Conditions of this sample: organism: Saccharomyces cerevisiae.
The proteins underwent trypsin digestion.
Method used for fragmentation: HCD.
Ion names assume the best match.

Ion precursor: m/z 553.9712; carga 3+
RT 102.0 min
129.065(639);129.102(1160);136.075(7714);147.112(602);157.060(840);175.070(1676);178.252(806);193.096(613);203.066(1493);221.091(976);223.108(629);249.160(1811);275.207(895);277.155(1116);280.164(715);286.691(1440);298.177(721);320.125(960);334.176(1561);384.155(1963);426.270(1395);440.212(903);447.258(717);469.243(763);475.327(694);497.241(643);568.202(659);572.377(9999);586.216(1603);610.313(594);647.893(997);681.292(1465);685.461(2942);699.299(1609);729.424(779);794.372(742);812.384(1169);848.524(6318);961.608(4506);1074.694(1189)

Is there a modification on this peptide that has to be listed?
Yes, modified as follows: deamidation on N1.

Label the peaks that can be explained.
147.112 = y1 +K | 275.207 = y2 +K | 475.327 = y4 +SL | 572.377 = y5 +P | 286.691 = y5^2+ | 685.461 = y6 +L | 848.524 = y7 +Y | 961.608 = y8 +I | 1074.694 = y9 +I | 647.893 = y11^2+ +GY | 729.424 = y12^2+ +Y | 203.066 = b2 +N[Deamidated]S | 586.216 = b5 +YGY | 699.299 = b6 +I | 812.384 = b7 +I | 129.102 = y1-H2O | 568.202 = b5-H2O | 681.292 = b6-H2O | 794.372 = b7-H2O | 175.070 = a2 | 193.096 = internal YG-CO | 221.091 = internal YG | 249.160 = internal YI-CO | 277.155 = internal YI | 280.164 = internal LPS-H2O | 298.177 = internal LPS | 334.176 = internal GYI | 384.155 = internal YGY | 426.270 = internal PSLK | 447.258 = internal GYII | 497.241 = internal YGYI | 136.075 = Y immonium

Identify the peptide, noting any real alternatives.
  N[Deamidated]SYGYIIYLPSLKK (98%)

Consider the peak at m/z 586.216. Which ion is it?
Identity of m/z 586.216: b5 - the first 5 residues (NSYGY), charge 1+.

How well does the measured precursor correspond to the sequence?
The m/z should be 553.9713 in theory, so the error is -0.1 ppm.

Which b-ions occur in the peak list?
b2, b5, b6 and b7.